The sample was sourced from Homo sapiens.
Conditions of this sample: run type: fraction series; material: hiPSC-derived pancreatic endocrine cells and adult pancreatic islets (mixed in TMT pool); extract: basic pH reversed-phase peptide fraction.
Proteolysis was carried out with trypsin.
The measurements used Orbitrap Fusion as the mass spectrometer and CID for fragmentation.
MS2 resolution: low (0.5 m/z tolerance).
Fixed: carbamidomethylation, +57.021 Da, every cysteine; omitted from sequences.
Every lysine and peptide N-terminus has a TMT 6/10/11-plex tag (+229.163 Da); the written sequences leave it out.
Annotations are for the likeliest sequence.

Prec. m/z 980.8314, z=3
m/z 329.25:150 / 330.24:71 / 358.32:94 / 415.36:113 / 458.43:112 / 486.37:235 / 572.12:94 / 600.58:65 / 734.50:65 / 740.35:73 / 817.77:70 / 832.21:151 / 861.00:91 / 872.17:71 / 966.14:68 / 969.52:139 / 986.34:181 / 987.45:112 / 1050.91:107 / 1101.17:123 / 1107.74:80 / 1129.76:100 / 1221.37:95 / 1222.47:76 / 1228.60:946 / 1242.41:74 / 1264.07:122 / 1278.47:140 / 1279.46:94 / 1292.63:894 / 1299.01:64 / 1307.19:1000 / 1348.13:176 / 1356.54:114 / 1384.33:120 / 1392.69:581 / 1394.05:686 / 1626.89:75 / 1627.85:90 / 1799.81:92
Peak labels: [(329.25, "y3"), (740.35, "y8"), (1278.47, "y14"), (1107.74, "y24(2+)"), (1228.60, "y27(2+)"), (1264.07, "y28(2+)"), (1292.63, "y29(2+)"), (358.32, "b1"), (415.36, "b2"), (486.37, "b3"), (986.34, "b9"), (572.12, "b10(2+)"), (600.58, "b11(2+)"), (832.21, "b16(2+)"), (1050.91, "b21(2+)"), (1101.17, "b22(2+)"), (1129.76, "b23(2+)"), (1242.41, "b26(2+)"), (1626.89, "y18-18"), (1627.85, "y18-17"), (1392.69, "b13-17"), (458.43, "y4 or a3"), (987.45, "b9 iso1"), (1279.46, "y14 iso1")]
Candidate: QGAP(ox)GASGDRGPP(ox)GPVGPP(ox)GLTGPAGEPGR
Posterior probability: 0.35
Neutral mass: 2939.472 Da